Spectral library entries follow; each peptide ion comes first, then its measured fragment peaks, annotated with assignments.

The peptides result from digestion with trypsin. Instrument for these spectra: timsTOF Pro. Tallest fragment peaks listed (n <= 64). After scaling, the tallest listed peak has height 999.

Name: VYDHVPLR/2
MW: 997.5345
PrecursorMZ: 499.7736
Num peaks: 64
225.093 23
253.094 31 DH internal
279.095 36 YD internal
298.076 28
306.158 27
335.135 26
335.606 41
345.190 46
351.209 25
367.245 26 y3-H2O
368.231 78 y3-NH3
369.207 71
369.252 32
371.795 22
380.135 24
385.254 219 y3
387.251 54
388.168 24
391.116 45
393.181 33
398.142 38
399.129 21
416.170 35
419.274 21
421.241 25
438.253 23
441.237 29 y7-H2O++
445.156 97
445.797 25
449.725 29
450.748 40
456.192 46
457.216 22
469.296 23
474.225 33
484.322 278 y4
486.325 21
487.224 48
515.228 37 b4
516.225 29
553.352 20
564.244 24
586.296 22
588.218 27
604.357 40 y5-NH3
612.271 27
620.258 27
621.381 436 y5
621.518 20
648.362 26
675.389 25
682.385 20
703.338 20
719.374 118 y6-NH3
721.378 39
731.506 22
736.405 999 y6
736.514 30
737.516 31
881.372 26
899.474 192 y7
900.586 23
901.491 39
902.368 21
Certainty: 0.99

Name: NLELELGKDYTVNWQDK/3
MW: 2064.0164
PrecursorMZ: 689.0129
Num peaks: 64
201.150 109
215.134 226
228.134 112 b2
247.069 109
298.136 125
357.176 119 b3
372.182 145 y3-H2O
381.187 231
390.194 173 y3
395.198 149 y6++
413.142 175
414.230 280 LGKD internal
421.241 116
429.184 156 NWQ internal
436.205 334
437.231 132
461.656 116
477.421 138
480.214 119
485.265 124
508.242 141 KDYT internal
559.246 230 y4-NH3
565.272 299
576.278 517 y4
599.301 172 b5
604.767 120
621.111 109
636.315 109
648.811 154 y10++
649.308 156 y10++ M+1
652.800 132
656.260 226
664.327 143
668.822 109 y11-NH3++
680.266 116
684.393 138
686.358 122
692.318 127
725.371 220
725.862 156
729.380 116
733.866 255 y12++
734.363 326 y12++ M+1
734.868 461 y12++ M+2
759.407 114
761.342 122
777.409 129
789.388 421 y6
798.389 263 y13++
860.419 109
890.439 504 y7
891.471 112
902.432 461 b15++
919.447 679 y15++
960.979 122
970.531 157
981.994 469
1020.500 167
1170.519 196
1354.657 129
1708.856 999 y14
1820.888 366 y15-NH3
1838.903 907
2029.947 537
Certainty: 0.99